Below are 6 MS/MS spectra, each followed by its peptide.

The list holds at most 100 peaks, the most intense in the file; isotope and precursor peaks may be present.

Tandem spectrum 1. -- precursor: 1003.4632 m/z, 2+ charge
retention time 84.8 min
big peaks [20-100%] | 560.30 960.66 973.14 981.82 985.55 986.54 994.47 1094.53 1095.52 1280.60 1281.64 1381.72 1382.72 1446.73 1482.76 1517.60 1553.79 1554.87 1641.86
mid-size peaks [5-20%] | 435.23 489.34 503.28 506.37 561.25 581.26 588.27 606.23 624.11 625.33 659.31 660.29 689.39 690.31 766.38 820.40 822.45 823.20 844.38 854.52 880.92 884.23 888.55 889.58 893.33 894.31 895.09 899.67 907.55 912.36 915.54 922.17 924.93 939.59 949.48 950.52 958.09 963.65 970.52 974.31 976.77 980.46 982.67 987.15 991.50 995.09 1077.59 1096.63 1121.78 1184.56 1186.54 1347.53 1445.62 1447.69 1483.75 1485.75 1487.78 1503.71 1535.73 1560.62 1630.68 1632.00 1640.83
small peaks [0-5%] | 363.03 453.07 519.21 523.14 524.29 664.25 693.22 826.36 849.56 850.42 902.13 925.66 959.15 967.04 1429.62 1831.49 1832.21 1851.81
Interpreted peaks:
489.34	y2
820.40	y5
949.48	y6
1077.59	y8
1487.78	y11
519.21	b2
606.23	b3
766.38	b4
1186.54	b8
1517.60	b11
1630.68	b12
1382.72	y10-H2O
588.27	b3-H2O
994.47	parent-H2O++
Call: [TMT6plex]-C[Carbamidomethyl]ESC[Carbamidomethyl]YGAESEDIK[TMT6plex]
Conf.: 90%
Other candidates: none close

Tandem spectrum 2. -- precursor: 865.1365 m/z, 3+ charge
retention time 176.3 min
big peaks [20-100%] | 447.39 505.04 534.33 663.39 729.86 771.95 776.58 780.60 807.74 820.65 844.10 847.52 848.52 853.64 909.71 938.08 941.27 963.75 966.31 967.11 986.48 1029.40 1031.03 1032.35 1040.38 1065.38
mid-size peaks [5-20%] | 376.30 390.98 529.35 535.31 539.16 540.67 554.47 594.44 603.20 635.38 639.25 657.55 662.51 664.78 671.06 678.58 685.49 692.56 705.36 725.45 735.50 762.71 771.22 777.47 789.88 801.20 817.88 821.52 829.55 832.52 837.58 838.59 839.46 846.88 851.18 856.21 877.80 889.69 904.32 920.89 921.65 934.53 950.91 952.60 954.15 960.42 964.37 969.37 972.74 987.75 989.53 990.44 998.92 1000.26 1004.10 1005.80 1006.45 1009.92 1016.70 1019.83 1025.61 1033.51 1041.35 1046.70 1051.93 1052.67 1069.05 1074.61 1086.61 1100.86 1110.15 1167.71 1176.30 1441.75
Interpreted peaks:
376.30	y1
447.39	y2
534.33	y3
663.39	y4
776.58	y5
889.69	y6
1052.67	y7
1167.71	y8
685.49	b5
832.52	b6
1016.70	b8
909.71	b15++
966.31	b16++
1031.03	b17++
844.10	b14-H2O++
535.31	y3 13C
777.47	y5 13C
Call: [TMT6plex]-AGTLIM[Oxidation]ALHDASDYLLESAK[TMT6plex]
Conf.: 99%
Other candidates: none close

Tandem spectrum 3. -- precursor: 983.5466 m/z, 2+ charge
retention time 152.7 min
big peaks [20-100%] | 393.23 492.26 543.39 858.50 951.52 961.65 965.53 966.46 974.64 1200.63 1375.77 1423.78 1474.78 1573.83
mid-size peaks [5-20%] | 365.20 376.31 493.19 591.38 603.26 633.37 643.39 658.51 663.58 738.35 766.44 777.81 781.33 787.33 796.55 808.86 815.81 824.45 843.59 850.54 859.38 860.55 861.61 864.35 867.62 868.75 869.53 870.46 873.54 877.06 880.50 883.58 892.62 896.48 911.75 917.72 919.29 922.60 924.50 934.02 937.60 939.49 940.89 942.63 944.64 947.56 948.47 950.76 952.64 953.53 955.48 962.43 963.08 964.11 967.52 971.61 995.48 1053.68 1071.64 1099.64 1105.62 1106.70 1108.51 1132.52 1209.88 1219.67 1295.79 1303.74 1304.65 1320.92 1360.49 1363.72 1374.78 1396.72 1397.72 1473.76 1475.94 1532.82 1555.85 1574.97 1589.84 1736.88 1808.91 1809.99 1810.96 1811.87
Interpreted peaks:
543.39	y5
658.51	y6
858.50	y8
971.61	y9
1099.64	y10
1200.63	y11
1363.72	y12
1573.83	y14
393.23	b1
603.26	b3
766.44	b4
867.62	b5
995.48	b6
1108.51	b7
1423.78	b10
953.53	y9-H2O
1555.85	y14-H2O
850.54	b5-NH3
365.20	a1
738.35	a4
974.64	parent-H2O++
859.38	y8 13C
868.75	b5 13C
1574.97	y14 13C
Call: [TMT6plex]-YPLYTQITVDIGTPR
Conf.: 99%
Other candidates: none close

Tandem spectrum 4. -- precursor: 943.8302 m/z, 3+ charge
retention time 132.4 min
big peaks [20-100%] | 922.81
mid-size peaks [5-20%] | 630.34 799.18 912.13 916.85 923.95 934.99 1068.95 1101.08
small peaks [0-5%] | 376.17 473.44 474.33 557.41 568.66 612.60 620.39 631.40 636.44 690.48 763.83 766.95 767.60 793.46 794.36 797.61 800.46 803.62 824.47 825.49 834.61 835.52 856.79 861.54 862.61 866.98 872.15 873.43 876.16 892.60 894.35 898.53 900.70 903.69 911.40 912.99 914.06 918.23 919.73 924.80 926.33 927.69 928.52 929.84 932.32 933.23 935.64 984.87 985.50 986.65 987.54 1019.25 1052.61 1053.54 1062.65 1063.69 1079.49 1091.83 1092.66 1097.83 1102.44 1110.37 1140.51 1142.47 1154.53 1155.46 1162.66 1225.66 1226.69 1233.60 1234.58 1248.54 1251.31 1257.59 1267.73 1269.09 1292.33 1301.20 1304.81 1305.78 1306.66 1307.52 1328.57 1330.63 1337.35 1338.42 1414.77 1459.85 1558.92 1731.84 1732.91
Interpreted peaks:
861.54	y5
799.18	y9++
1019.25	y13++
1257.59	y17++
630.34	b4
793.46	b5
1233.60	b9
912.13	y11-H2O++
631.40	b4 13C
794.36	b5 13C
862.61	y5 13C
1234.58	b9 13C
Call: [TMT6plex]-SPTDYPVEDAFC[Carbamidomethyl]K[TMT6plex]PQLM[Oxidation]K[TMT6plex]
Conf.: 90%
Other candidates: none close

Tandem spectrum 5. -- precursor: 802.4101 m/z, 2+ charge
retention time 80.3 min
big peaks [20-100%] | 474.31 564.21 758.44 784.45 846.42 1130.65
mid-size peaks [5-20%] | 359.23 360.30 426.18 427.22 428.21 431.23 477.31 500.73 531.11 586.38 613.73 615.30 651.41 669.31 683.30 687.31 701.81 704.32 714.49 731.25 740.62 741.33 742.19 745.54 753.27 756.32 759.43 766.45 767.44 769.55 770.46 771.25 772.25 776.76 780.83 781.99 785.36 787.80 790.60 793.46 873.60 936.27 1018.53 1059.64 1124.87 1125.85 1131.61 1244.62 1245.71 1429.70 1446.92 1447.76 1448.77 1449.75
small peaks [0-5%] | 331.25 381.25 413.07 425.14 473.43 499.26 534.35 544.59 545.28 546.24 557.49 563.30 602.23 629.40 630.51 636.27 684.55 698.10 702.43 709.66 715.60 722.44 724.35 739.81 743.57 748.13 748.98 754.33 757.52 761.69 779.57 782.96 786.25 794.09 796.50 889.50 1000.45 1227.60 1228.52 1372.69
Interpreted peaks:
360.30	y4
473.43	y5
586.38	y6
758.44	y8
873.60	y9
1059.64	y11
1130.65	y12
1245.71	y13
359.23	b1
474.31	b2
545.28	b3
846.42	b6
1018.53	b8
1131.61	b9
1244.62	b10
1372.69	b12
1429.70	b13
1000.45	b8-H2O
331.25	a1
793.46	parent-H2O++
759.43	y8 13C
Call: [TMT6plex]-EDAGEDTALLGAGR
Conf.: 99%
Other candidates: none close

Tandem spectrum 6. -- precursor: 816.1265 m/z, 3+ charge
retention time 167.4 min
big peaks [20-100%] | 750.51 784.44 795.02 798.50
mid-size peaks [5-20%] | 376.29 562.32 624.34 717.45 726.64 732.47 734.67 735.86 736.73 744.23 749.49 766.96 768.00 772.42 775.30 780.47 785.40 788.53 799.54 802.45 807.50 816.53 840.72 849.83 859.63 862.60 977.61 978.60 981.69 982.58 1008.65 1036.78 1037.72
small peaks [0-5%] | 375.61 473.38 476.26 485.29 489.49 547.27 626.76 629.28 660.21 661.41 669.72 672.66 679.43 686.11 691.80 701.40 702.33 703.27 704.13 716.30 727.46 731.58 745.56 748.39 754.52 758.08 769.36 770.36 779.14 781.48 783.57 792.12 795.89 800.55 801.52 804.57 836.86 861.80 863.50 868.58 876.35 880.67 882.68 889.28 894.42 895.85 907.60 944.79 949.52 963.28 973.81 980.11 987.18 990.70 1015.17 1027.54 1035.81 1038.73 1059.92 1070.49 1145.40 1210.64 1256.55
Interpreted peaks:
376.29	y1
749.49	y4
862.60	y5
977.61	y6
981.69	b7
735.86	b13++
849.83	b15++
717.45	b5-H2O
726.64	b13-H2O++
863.50	y5 13C
978.60	y6 13C
982.58	b7 13C
Call: [TMT6plex]-ATYGLFVGSSGSLDLPYLK[TMT6plex]
Conf.: 90%
Other candidates: none close

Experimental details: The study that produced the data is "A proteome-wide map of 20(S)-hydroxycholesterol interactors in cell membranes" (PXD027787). Organism of origin: Mus musculus. Sample details: strain: NIH3T3; material: cell lysate; extract: biotinylated 20(S)-hydroxycholesterol probe pulldown; method: TMT6plex labelling, real-time search. Digestion protease: trypsin. For these spectra the fragmentation method was CID. MS2 resolution: low (0.5 m/z tolerance).